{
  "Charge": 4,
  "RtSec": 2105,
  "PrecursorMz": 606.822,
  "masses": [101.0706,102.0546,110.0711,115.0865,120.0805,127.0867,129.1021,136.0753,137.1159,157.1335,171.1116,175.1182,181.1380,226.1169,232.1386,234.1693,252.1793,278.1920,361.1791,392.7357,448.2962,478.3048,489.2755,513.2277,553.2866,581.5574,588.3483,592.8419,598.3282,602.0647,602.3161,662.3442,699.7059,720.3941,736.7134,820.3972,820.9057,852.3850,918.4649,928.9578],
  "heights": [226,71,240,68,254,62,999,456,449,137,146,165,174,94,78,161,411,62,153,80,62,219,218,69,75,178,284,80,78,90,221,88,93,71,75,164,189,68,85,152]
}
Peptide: TPQLKDSSQTSRFYPVVKEGR isolated at M+1, probability 90%
Formula: C106H171N31O34
Calculated monoisotopic mass: 2422.2605 Da
From protein: La-related protein 1 (LARP1, Q6PKG0)
Location: 788-808
Precursor neutral mass: 2423.259 Da (M+1 peak)
Annotated peaks:
101.07  Q immonium
102.05  E immonium
120.08  F immonium
136.08  Y immonium
171.11  a2
175.12  y1
232.14  y2
361.18  y3
392.74  y7++
489.28  y4
588.35  y5
602.06  p-H2O++++
602.32  p-NH3++++
699.71  y18+++
820.40  b14++
820.91  b14++ 13C
918.46  b16++

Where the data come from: Biological source: Homo sapiens. Peptides were generated by digestion with trypsin. The experiment used HCD for fragmentation.